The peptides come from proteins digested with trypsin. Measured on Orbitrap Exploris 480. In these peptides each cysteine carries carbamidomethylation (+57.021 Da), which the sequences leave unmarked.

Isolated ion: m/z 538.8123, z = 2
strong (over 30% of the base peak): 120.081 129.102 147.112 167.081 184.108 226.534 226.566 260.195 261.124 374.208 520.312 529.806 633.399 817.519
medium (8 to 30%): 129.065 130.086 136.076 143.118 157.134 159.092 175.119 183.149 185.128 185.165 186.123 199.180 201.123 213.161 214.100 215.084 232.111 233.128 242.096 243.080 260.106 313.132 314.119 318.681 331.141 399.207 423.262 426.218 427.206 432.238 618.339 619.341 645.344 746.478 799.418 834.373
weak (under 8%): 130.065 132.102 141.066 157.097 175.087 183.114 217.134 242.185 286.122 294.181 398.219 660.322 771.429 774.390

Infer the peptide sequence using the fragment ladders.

Charge 2+ and m/z 538.8123 put the neutral mass of the precursor at 1075.610 Da.

y series | from C-terminus | start H2O + H+ (19.018):
y1 147.112: +128.094 = K
y2 260.195: +113.083 = L/I
y3 423.262: +163.067 = Y
y4 520.312: +97.050 = P
y5 633.399: +113.087 = L/I
y6 746.478: +113.079 = L/I
y7 817.519: +71.041 = A
MH+ minus the last y ion: 259.10 = a gap that fits C(+57.02) + V, or M + Q (order open)

In the b series, reading runs from the N-terminus and begins at a proton (1.007):
b2 260.106: +259.099 = a gap that fits C(+57.02) + V, or M + Q (order open)
b3 331.141: +71.035 = A

The steps fix {259.099}ALLPYLK, where a mass stands for residues that they leave open. Read L as L or I.

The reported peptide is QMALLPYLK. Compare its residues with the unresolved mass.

259.099 = QM (calculated 259.099)
Its calculated mass is 1075.610 Da, and the precursor gives 1075.610.

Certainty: 0.99
Peak assignments: y1-H2O+ = 129.102, y1-NH3+ = 130.086, Imm-Y = 136.076, y1+ = 147.112, a2+ = 232.111, b2-H2O+ = 242.096, y2-H2O+ = 242.185, b2-NH3+ = 243.080, b2+ = 260.106, y2+ = 260.195, b3-H2O+ = 313.132, b3-NH3+ = 314.119, b3+ = 331.141, internal LPY = 374.208, y3+ = 423.262, b4-H2O+ = 426.218, b4-NH3+ = 427.206, y4+ = 520.312, p-H2O++ = 529.806, y5+ = 633.399, y6+ = 746.478, b7-H2O+ = 799.418, y7+ = 817.519